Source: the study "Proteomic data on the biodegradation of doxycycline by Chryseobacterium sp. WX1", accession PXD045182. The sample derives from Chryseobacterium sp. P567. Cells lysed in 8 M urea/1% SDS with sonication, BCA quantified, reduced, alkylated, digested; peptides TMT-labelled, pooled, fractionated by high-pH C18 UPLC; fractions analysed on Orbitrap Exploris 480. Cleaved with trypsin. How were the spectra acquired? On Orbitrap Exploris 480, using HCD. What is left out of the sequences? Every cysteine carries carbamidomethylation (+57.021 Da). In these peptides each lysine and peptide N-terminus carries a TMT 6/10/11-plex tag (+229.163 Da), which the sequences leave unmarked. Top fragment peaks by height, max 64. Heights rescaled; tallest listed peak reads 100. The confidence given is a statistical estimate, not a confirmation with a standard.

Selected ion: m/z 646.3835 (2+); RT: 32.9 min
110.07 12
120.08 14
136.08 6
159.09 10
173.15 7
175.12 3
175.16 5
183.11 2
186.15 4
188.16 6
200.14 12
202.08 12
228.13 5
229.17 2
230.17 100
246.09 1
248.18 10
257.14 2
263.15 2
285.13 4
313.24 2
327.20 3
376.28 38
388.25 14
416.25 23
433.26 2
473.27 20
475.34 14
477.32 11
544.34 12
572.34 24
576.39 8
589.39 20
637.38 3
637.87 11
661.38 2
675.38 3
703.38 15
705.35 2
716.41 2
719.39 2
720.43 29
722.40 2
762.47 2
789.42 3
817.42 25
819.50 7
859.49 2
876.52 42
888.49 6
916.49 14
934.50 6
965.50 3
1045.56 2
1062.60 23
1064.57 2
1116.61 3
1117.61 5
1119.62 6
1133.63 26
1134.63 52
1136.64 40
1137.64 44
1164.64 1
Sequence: WGVMNVK
Match confidence: 99%
Chemical formula: C54[13C]8H100N12[15N]2O13S
Calculated monoisotopic mass: 1290.7524 Da
Mass error: +0.0 ppm
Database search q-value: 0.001
Protein match: WG repeat-containing protein (EU348_03120, A0A411DIK7)
Position in protein: 167-173
Precursor neutral mass: 1290.752 Da
Residues whose order the peaks leave open: none
Peak assignments:
110.07 12 ?
120.08 14 ?
136.08 6 ?
159.09 10 immonium W
173.15 7 ?
175.12 3 ?
175.16 5 ?
183.11 2 ?
186.15 4 ?
188.16 6 ?
200.14 12 ?
202.08 12 ?
228.13 5 ?
229.17 2 ?
230.17 100 tag ion
246.09 1 int. MN
248.18 10 ?
257.14 2 ?
263.15 2 ?
285.13 4 ?
313.24 2 ?
327.20 3 ?
376.28 38 y1
388.25 14 a1
416.25 23 b1
433.26 2 ?
473.27 20 b2
475.34 14 y2
477.32 11 ?
544.34 12 a3
572.34 24 b3
576.39 8 ?
589.39 20 y3
637.38 3 precursor-H2O^2+
637.87 11 precursor-NH3^2+
661.38 2 ?
675.38 3 a4
703.38 15 b4
705.35 2 ?
716.41 2 ?
719.39 2 ?
720.43 29 y4
722.40 2 ?
762.47 2 ?
789.42 3 a5
817.42 25 b5
819.50 7 y5
859.49 2 y6-NH3
876.52 42 y6
888.49 6 a6
916.49 14 b6
934.50 6 ?
965.50 3 ?
1045.56 2 ?
1062.60 23 ?
1064.57 2 ?
1116.61 3 ?
1117.61 5 ?
1119.62 6 ?
1133.63 26 ?
1134.63 52 ?
1136.64 40 ?
1137.64 44 ?
1164.64 1 ?